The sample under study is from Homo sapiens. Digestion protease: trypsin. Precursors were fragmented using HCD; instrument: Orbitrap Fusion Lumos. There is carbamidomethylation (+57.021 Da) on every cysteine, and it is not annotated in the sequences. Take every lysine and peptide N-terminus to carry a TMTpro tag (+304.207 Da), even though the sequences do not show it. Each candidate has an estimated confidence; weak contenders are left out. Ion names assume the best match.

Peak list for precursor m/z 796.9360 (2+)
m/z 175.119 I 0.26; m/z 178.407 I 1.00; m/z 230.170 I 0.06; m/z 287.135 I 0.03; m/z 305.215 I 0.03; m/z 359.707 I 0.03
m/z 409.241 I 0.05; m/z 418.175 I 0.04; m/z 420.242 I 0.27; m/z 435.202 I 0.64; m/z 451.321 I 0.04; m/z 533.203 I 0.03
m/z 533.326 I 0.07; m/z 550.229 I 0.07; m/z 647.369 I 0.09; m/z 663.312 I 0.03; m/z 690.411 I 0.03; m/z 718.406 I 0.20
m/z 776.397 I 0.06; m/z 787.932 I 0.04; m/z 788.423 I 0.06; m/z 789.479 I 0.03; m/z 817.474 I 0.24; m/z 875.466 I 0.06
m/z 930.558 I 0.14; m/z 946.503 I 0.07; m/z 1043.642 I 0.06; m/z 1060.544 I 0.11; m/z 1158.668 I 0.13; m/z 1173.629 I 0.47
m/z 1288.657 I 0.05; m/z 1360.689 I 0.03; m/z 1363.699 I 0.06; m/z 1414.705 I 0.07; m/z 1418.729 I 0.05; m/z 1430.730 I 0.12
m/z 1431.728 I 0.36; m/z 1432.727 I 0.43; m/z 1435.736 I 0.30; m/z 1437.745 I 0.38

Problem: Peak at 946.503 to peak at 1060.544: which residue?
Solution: The separation is 114.041, consistent with asparagine (N) at residue mass 114.043.

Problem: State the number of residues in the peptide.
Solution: Peptide length = 11 residues.

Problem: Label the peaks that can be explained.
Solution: 175.119 [y(1)] | 287.135 [y(2)-NH3] | 305.215 [cleaved tag] | 418.175 [y(3)-NH3] | 420.242 [b(1)] | 435.202 [y(3)] | 533.203 [y(4)-NH3] | 533.326 [b(2)] | 550.229 [y(4)] | 647.369 [b(3)] | 663.312 [y(5)] | 690.411 [a(4)] | 718.406 [b(4)] | 776.397 [y(6)] | 787.932 [prec-H2O 2+] | 788.423 [prec-NH3 2+] | 789.479 [a(5)] | 817.474 [b(5)] | 875.466 [y(7)] | 930.558 [b(6)] | 946.503 [y(8)] | 1043.642 [b(7)] | 1060.544 [y(9)] | 1158.668 [b(8)] | 1173.629 [y(10)]

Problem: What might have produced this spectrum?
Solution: DINAVLIDMER
Assignment confidence: 99%
Alternatives: none in contention

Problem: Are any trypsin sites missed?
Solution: Missed cleavages: none.

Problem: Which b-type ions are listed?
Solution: b1, b2, b3, b4, b5, b6, b7 and b8.

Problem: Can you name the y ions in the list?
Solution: y1, y3, y4, y5, y6, y7, y8, y9 and y10.

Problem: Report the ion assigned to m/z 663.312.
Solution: m/z 663.312: y(5), the last 5 residues (IDMER), charge 1+.